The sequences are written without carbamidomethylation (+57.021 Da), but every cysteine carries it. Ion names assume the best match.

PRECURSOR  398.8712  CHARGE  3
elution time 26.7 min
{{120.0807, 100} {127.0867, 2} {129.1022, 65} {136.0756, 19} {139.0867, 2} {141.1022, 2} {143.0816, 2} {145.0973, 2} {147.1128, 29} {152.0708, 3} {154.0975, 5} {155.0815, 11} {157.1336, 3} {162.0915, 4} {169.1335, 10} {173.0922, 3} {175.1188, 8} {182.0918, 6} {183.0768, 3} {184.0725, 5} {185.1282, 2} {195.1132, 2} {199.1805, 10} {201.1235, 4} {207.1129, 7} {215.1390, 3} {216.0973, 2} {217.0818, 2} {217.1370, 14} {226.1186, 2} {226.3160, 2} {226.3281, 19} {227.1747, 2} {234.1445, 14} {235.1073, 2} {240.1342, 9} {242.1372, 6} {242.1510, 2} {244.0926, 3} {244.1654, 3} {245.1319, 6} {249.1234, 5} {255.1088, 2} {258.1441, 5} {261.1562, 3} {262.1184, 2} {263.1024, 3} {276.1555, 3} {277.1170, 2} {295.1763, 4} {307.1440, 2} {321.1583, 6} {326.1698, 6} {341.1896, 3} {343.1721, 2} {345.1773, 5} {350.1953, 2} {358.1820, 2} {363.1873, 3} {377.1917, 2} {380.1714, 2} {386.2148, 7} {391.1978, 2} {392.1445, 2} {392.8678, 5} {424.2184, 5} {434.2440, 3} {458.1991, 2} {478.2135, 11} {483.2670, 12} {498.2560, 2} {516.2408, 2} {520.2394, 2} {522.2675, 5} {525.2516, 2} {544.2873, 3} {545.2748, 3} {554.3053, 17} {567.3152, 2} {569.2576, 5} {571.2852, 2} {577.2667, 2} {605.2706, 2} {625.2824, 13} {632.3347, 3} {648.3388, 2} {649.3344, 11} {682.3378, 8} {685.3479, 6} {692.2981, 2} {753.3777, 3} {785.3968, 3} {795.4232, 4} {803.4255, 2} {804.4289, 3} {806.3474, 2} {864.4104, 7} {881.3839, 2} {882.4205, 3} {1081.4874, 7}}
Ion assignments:
- y1 +K, 147.1128
- y2 +S, 234.1445
- y3 +E, 363.1873
- y4 +D, 478.2135
- y5 +F, 625.2824
- y6 +K, 753.3777
- y6(2+), 377.1917
- y7 +E, 882.4205
- y8(2+) +L, 498.2560
- y1-18, 129.1022
- y3-18, 345.1773
- y3-18(2+), 173.0922
- y7-18, 864.4104
- b2-18, 182.0918
- b2-17, 183.0768
- b3-18, 295.1763
- b4-18, 424.2184
- b6-18(2+), 350.1953
- b9-17(2+), 516.2408
- p-18(3+), 392.8678
- int. KFD, 391.1978
- int. FDE, 392.1445
- int. EKFD, 520.2394
- imm(F), 120.0807
Putative peptide: QALEKFDESK
Est. probability: 99%
Modifications: none
Formula: C52H83N13O19
Bond coverage: 8 of 9
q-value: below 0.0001
From protein: Endophilin-A1 (Sh3gl2, O35179)
Location: 185-194
Observed mass: 1193.592 Da
Order taken from the database: Q1-A2

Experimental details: The specimen is from Rattus norvegicus. Sample details: strain: Brown Norway; material: visual cortex. Protein digestion was performed with trypsin. Tandem mass spectra were obtained on Orbitrap Exploris 480.